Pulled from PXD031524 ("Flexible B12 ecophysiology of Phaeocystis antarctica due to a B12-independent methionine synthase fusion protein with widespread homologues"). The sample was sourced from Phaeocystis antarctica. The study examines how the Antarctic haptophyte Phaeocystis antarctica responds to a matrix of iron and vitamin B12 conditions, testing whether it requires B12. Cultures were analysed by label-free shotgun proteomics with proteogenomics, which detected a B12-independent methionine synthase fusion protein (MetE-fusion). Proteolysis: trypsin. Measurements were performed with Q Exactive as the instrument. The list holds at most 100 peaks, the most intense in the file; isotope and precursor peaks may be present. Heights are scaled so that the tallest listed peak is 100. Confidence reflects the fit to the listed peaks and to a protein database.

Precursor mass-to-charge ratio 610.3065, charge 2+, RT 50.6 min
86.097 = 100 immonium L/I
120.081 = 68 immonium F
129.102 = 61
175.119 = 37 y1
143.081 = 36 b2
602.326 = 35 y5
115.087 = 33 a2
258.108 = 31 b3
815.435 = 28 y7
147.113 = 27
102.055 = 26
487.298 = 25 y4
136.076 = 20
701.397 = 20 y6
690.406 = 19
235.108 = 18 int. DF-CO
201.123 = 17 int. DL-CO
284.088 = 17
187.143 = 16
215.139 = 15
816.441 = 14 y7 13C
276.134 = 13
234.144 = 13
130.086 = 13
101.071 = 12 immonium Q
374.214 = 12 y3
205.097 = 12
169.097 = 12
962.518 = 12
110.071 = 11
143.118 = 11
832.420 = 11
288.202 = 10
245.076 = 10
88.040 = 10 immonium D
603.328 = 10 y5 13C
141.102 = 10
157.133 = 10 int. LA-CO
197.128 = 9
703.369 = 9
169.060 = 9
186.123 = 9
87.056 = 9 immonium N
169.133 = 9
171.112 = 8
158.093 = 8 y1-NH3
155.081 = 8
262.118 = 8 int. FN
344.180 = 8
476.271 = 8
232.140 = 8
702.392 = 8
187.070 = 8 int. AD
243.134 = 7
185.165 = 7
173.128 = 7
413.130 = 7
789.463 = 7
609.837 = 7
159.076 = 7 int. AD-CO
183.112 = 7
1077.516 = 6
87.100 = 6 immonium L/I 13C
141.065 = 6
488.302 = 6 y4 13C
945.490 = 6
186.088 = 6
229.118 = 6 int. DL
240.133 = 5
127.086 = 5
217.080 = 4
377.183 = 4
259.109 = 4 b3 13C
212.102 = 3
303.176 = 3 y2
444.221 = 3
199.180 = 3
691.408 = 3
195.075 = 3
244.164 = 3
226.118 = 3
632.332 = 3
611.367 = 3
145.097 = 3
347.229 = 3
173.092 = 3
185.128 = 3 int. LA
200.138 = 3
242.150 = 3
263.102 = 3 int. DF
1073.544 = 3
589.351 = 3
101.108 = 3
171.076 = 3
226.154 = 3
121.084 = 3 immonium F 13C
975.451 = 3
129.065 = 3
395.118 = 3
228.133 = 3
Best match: AADFNVDLAQR
Match confidence: 99%
Monoisotopic mass: 1218.5993 Da
Precursor mass error: -0.7 ppm
Matched intensity: 50%
Measured neutral mass: 1218.598 Da